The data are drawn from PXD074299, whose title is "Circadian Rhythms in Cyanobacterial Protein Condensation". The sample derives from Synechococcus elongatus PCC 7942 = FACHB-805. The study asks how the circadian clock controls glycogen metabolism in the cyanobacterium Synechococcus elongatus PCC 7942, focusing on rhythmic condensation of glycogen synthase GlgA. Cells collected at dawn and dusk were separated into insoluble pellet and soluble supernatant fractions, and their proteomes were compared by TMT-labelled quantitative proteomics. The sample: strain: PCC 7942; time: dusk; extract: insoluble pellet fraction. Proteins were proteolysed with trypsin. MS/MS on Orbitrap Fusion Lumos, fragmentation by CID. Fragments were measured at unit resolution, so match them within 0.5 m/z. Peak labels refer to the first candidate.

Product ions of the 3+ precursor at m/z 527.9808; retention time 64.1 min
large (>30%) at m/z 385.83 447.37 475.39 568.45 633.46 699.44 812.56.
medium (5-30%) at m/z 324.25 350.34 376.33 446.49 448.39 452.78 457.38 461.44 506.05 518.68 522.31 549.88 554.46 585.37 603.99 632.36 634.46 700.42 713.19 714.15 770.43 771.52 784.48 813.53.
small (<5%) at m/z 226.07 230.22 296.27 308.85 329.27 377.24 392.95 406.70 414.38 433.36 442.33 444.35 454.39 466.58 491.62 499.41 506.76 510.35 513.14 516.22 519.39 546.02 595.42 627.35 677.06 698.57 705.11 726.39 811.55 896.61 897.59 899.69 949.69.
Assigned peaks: 633.46 -> y3, 447.37 -> y2, 475.39 -> b7²⁺, 812.56 -> b6, 568.45 -> b8²⁺, 699.44 -> b5, 385.83 -> y4²⁺, 770.43 -> y4, 634.46 -> y3 isotope, 376.33 -> y1, 813.53 -> b6 isotope, 603.99 -> b9²⁺, 448.39 -> y2 isotope, 700.42 -> b5 isotope, 457.38 -> b3, 522.31 -> prec-H2O³⁺, 585.37 -> b4, 771.52 -> y4 isotope, 350.34 -> b5²⁺, 329.27 -> b1, 949.69 -> b7, 499.41 -> y6²⁺, 442.33 -> y5²⁺, 627.35 -> y9²⁺, 377.24 -> y1 isotope
Suggested sequence: [+229.1629]-VGAQNIHWAK[+229.1629]
Posterior probability: 99%
Other possibilities: none in contention
Calculated monoisotopic mass: 1580.9193 Da
Precursor mass error: +0.8 ppm
Explained intensity: 77%
Bonds covered: 8 of 9
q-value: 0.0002
Observed mass: 1580.921 Da
Order not shown by the fragments: G2-A3